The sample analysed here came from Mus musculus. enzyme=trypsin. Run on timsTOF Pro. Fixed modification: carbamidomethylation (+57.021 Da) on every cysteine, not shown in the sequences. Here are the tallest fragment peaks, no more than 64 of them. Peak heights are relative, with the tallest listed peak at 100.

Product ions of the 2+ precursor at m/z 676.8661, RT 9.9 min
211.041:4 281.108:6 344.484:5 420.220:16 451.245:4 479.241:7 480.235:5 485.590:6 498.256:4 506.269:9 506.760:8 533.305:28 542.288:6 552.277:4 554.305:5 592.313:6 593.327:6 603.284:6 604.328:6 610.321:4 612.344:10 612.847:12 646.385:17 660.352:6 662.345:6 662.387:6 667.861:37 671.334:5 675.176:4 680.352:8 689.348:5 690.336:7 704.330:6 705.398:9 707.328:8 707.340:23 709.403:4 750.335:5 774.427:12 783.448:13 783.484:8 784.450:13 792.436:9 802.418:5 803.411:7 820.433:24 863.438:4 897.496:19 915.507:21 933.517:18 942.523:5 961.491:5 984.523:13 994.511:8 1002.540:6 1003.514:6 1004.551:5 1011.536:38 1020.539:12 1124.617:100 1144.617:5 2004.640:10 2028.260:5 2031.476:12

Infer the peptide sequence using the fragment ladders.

The precursor at m/z 676.8661, charge 2+, has a neutral mass of 1351.718 Da.

The y series goes from the C-terminus, and its starting value is water plus a proton (19.018):
y? 420.220: +401.202 = an unassigned stretch
y? 533.305: +113.085 = L/I
y? 646.385: +113.080 = L/I
y? 783.448: +137.063 = H
y? 897.496: +114.048 = N
y? 1011.536: +114.040 = N
y? 1124.617: +113.081 = L/I
MH+ minus the last y ion: 228.11 = a gap that fits D + L/I, or E + V, or M + P (order open)

b series from the N-terminal end, starting value H+ (1.007):
b? 707.340: +706.333 = an unassigned stretch
b? 820.433: +113.093 = L/I
b? 933.517: +113.084 = L/I
b? 1020.539: +87.022 = S
Whole peptide (MH+, less water) minus the last b ion: 314.18 = a gap that fits K + W (order open)

Putting the steps together: (228.11 Da)LNNHLLS(314.18 Da). This is not a full sequence. I and L are not distinguished.

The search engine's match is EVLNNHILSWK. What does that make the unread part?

- EV: calculated 228.111, observed 228.11
- WK: calculated 314.174, observed 314.18
Calculated mass 1351.725 Da; observed 1351.718 Da.

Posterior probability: 0.99
Matched peaks: 420.22 is y3 | 533.31 is y4 | 646.39 is y5 | 783.45 is y6 | 897.50 is y7 | 1011.54 is y8 | 506.27 is y8++ | 1124.62 is y9 | 612.34 is y10++ | 707.34 is b6 | 820.43 is b7 | 933.52 is b8 | 1020.54 is b9 | 994.51 is y8-NH3 | 554.31 is y9-NH3++ | 552.28 is b5-H2O | 802.42 is b7-H2O | 803.41 is b7-NH3 | 915.51 is b8-H2O | 1002.54 is b9-H2O | 1003.51 is b9-NH3 | 792.44 is a7 | 667.86 is precursor-H2O++ | 612.85 is y10++ isotope | 784.45 is y6 isotope